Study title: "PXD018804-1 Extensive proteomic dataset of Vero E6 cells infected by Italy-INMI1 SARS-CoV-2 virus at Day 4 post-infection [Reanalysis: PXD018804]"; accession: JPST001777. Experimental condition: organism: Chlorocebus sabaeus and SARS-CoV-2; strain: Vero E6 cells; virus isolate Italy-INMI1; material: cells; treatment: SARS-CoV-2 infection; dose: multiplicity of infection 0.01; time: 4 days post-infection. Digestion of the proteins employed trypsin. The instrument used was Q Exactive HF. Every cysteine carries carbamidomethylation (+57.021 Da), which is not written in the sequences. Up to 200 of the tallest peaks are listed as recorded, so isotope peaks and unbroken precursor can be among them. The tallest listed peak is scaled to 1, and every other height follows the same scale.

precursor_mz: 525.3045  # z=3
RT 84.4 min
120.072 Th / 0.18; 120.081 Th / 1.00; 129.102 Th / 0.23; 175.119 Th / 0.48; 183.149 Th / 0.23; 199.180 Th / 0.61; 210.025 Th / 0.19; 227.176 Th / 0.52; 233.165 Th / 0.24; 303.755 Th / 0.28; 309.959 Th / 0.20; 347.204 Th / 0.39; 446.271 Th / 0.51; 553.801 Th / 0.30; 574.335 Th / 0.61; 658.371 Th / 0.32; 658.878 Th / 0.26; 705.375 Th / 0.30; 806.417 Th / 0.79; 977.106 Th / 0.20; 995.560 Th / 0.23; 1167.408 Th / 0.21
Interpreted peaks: 175.119: y1 | 199.180: a2 | 227.176: b2 | 347.204: y3 | 446.271: y4 | 574.335: y5 | 705.375: y6 | 806.417: y7
Best match: LLLLDTVTMQVTAR
Conf.: confident, 99%
Modified residues: none
Formula: C69H124N18O21S
Calculated mass: 1572.8909 Da
Backbone bonds with an ion: 7 of 13
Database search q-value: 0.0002